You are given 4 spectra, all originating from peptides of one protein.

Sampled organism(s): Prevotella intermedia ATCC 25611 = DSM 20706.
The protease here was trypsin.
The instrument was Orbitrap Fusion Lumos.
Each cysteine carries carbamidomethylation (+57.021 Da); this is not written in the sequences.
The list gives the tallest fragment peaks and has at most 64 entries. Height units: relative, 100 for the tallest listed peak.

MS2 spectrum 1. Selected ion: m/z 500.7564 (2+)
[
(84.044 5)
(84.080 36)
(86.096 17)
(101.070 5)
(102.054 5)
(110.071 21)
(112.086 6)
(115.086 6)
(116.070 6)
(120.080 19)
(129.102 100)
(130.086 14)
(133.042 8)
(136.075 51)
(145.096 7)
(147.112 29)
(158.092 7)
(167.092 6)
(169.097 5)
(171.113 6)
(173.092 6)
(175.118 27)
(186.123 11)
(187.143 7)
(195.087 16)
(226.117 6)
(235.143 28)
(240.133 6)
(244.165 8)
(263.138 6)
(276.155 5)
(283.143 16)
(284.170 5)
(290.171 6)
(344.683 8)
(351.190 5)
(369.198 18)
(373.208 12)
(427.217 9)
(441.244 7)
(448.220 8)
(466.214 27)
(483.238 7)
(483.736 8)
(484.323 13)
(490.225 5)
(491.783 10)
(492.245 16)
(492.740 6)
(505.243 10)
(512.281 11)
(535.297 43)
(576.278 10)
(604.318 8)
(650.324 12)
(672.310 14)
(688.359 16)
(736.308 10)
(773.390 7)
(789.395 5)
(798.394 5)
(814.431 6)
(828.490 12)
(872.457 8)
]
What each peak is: 535.297 -> y5, 175.118 -> y1, 466.214 -> b4, 110.071 -> immonium H, 120.080 -> immonium F, 283.143 -> b5²⁺, 195.087 -> b2, 492.245 -> parent-NH3²⁺, 650.324 -> y6, 158.092 -> y1-NH3, 112.086 -> immonium R-NH3, 167.092 -> a2, 789.395 -> y7-NH3, 351.190 -> b3
Assignment: GHRDVGGFR
Probability correct: 98%

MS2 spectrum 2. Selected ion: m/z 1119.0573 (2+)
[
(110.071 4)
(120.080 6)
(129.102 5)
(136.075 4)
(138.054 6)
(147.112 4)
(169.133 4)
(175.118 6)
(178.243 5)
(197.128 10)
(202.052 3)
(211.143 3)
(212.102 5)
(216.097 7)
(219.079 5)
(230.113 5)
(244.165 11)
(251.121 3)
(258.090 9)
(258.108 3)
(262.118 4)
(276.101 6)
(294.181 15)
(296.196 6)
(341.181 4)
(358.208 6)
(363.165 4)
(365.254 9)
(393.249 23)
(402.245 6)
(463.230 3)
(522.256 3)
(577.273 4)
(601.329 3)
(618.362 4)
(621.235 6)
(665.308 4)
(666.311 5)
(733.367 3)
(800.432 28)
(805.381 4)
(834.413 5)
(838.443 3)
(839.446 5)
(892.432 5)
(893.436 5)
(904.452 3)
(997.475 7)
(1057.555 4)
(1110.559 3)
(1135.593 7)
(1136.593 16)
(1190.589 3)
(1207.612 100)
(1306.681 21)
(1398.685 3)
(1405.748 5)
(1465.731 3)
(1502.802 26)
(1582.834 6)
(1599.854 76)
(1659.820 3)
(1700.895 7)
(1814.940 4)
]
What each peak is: 1207.612 -> y10, 1599.854 -> y14, 800.432 -> y14²⁺, 1502.802 -> y13, 393.249 -> int(PPVV), 1306.681 -> y11, 294.181 -> int(PPV), 197.128 -> int(PV), 258.090 -> b3-H2O, 216.097 -> int(NT), 997.475 -> y8, 1700.895 -> y15, 120.080 -> immonium F, 402.245 -> y3, 296.196 -> int(PVV), 175.118 -> y1, 621.235 -> b6-NH3, 1582.834 -> y14-NH3, 276.101 -> b3, 834.413 -> y7, 1405.748 -> y12, 219.079 -> int(SM), 363.165 -> int(FNT), 262.118 -> int(FN), 136.075 -> immonium Y, 169.133 -> int(PV-CO), 1814.940 -> y16, 733.367 -> y6, 1110.559 -> y9, 1190.589 -> y10-NH3, 211.143 -> int(PI)
Assignment: GSMFNTPPVVPIYTAMENLR
Probability correct: 99%

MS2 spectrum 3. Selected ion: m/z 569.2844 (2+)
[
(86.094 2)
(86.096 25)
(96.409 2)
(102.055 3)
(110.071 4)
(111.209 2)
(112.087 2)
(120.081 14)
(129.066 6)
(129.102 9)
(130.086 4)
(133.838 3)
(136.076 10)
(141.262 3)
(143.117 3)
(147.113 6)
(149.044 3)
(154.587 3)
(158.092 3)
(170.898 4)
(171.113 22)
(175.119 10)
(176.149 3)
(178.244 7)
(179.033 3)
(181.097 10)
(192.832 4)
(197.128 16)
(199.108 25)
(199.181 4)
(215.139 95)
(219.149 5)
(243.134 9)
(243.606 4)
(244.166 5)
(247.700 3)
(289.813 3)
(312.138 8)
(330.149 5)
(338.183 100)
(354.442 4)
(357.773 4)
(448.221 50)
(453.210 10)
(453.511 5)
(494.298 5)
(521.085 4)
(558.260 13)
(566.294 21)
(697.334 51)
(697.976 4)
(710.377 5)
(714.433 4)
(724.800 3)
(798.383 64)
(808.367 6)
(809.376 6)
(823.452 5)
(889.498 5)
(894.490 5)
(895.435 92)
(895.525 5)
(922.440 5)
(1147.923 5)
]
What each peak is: 338.183 -> y2, 215.139 -> a2, 895.435 -> y7, 798.383 -> y6, 697.334 -> y5, 448.221 -> y7²⁺, 86.096 -> immonium L/I, 199.108 -> int(PT), 171.113 -> int(PT-CO), 566.294 -> y4, 558.260 -> int(PTMLD), 453.210 -> y3, 136.076 -> immonium Y, 181.097 -> int(PT-H2O), 175.119 -> y1, 243.134 -> b2, 312.138 -> int(PTM-H2O), 330.149 -> int(PTM), 158.092 -> y1-NH3, 102.055 -> a1, 112.087 -> immonium R-NH3
Assignment: EIPTMLDYR
Probability correct: 99%
Another precursor seems to contribute: AGIALTDTFVK (2+), giving 129.066 -> b2, 147.113 -> y1, 494.298 -> y4, 710.377 -> y6, 823.452 -> y7, 894.490 -> y8

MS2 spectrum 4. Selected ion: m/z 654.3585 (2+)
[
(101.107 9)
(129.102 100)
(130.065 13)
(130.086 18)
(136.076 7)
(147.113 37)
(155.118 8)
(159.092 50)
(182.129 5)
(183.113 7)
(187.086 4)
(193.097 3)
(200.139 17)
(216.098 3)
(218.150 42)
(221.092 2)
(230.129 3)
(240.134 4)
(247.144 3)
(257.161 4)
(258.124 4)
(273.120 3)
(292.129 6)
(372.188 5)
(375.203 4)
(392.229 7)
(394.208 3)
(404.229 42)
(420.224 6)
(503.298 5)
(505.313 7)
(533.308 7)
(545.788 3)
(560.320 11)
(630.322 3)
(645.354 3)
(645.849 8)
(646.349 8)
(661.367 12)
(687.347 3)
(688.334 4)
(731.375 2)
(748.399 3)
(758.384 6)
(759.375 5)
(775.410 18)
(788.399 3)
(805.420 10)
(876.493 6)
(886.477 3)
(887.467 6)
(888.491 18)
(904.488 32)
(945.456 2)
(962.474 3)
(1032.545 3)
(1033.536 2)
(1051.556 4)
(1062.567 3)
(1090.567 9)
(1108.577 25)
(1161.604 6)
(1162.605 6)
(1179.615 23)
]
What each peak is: 129.102 -> y1-H2O, 159.092 -> immonium W, 404.229 -> y3, 218.150 -> y2, 147.113 -> y1, 904.488 -> b9, 1108.577 -> y10, 1179.615 -> y11, 888.491 -> y8, 130.086 -> y1-NH3, 775.410 -> y7, 200.139 -> b2, 661.367 -> y6, 560.320 -> y5, 805.420 -> b8, 101.107 -> a1, 1090.567 -> b10, 646.349 -> parent-NH3²⁺ 13C, 645.849 -> parent-NH3²⁺, 392.229 -> a4, 183.113 -> b2-NH3, 136.076 -> immonium Y, 505.313 -> a5, 533.308 -> b5, 420.224 -> b4, 876.493 -> a9, 887.467 -> b9-NH3, 1162.605 -> b11 13C, 292.129 -> int(AGY), 1161.604 -> b11, 758.384 -> y7-NH3, 372.188 -> int(NTGV), 182.129 -> b2-H2O, 503.298 -> y4, 1051.556 -> y9, 257.161 -> b3, 258.124 -> int(WA), 240.134 -> b3-NH3, 886.477 -> b9-H2O, 630.322 -> b6-NH3, 545.788 -> b10²⁺, 748.399 -> b7, 394.208 -> b8-H2O²⁺, 193.097 -> int(GY-CO), 273.120 -> int(NTG), 230.129 -> int(WA-CO), 788.399 -> b8-NH3, 216.098 -> int(NT), 645.354 -> parent-H2O²⁺, 1062.567 -> a10, 221.092 -> int(GY), 731.375 -> b7-NH3
Assignment: KAGYLNTGVWAK
Probability correct: 99%

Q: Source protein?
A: Phosphoserine aminotransferase (serC, A0A2D3L5L3).

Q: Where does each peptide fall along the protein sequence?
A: KAGYLNTGVWAK (90-101), EIPTMLDYR (213-221), GSMFNTPPVVPIYTAMENLR (227-246), GHRDVGGFR (322-330).

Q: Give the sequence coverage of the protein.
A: 14% of the sequence (50 out of 356 residues).